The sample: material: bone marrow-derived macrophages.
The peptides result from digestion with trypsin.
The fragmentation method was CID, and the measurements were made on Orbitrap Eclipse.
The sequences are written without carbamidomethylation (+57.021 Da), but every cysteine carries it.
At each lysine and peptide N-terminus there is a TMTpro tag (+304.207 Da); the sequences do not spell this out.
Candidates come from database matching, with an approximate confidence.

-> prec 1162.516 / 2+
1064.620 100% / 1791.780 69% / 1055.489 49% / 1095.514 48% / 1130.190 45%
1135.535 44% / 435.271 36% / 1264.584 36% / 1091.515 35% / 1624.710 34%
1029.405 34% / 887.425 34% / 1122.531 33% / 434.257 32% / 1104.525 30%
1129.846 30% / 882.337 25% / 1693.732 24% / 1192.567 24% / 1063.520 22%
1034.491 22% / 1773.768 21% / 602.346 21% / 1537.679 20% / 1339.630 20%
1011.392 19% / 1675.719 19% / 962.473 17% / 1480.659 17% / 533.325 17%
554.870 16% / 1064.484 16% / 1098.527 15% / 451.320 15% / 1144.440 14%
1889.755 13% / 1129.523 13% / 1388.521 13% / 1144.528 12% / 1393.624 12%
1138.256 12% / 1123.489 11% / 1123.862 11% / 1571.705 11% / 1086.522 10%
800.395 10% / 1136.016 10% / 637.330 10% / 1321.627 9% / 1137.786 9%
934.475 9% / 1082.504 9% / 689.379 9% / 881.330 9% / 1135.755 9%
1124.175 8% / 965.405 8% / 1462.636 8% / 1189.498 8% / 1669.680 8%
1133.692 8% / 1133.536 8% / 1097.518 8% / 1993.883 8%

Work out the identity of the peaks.
435.271: y3 +FLR, 637.330: y5 +SD, 800.395: y6 +Y, 887.425: y7 +S, 1034.491: y8 +F, 1135.535: y9 +T, 1264.584: y10 +E, 1393.624: y11 +E, 1480.659: y12 +S, 1537.679: y13 +G, 1624.710: y14 +S, 434.257: b1 +E, 533.325: b2 +V, 1189.498: b8, 1889.755: b14, 1462.636: y12-18, 1693.732: y15-98, 602.346: b3-98, 689.379: b4-98, 962.473: b7-98, 1091.515: b8-98, 1192.567: b9-98, 1339.630: b10-98, 1669.680: b12-18, 1791.780: b14-98

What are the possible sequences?
EVS(+79.97)SGSEETFSYSDFLR, high, 90%; EVSS(+79.97)GSEETFSYSDFLR, very low, 5%
Positional isomers that this scan does not fully resolve.

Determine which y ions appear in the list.
y3, y5, y6, y7, y8, y9, y10, y11, y12, y13 and y14.

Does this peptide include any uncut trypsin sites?
Missed cleavages: none.

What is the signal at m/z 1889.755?
Ion b14 is the peak at m/z 1889.755: the first 14 residues (EVSSGSEETFSYSD), charge 1+.

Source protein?
Allograft inflammatory factor 1 (Aif1, O70200), residues 92 to 108; the same sequence is also encoded elsewhere (other genes: 2).